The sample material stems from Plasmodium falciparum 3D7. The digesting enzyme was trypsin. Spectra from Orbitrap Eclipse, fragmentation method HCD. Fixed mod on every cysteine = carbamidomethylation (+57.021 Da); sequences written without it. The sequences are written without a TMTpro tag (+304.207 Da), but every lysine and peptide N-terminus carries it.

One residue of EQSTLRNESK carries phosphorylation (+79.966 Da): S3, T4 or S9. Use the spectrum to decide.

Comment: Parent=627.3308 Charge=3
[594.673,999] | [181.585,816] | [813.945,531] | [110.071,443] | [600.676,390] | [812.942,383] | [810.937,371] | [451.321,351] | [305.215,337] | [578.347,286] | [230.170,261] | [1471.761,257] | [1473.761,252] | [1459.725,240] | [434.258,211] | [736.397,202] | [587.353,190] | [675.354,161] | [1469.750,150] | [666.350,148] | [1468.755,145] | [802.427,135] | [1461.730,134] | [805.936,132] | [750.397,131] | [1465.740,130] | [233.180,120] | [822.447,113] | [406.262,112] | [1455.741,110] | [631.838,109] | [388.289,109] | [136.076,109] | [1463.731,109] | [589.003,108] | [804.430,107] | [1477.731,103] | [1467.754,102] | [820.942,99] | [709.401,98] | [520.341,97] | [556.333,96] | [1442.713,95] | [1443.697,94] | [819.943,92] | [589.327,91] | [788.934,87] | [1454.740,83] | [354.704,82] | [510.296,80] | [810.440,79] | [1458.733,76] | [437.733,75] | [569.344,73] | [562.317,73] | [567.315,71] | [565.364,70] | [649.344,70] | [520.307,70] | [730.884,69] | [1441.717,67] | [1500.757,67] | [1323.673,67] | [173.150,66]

The site is S9, that is, EQSTLRNES[Phospho]K. Putting the modification on S9 matches b6²⁺ at 510.296, b8²⁺ at 631.838 and b4 at 750.397; putting it on T4 does not. On the basis of b6²⁺ at 510.296, b8²⁺ at 631.838 and b4 at 750.397, the site that fits is S9, not S3.

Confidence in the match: very strong
Explained peaks: 594.673 -> prec-H3PO4³⁺, 451.321 -> y1, 305.215 -> intact tag, 434.258 -> b1, 666.350 -> b9-H3PO4²⁺, 750.397 -> b4, 406.262 -> a1, 631.838 -> b8²⁺, 520.341 -> y2-H3PO4, 510.296 -> b6²⁺, 562.317 -> b2, 567.315 -> b7²⁺, 649.344 -> b3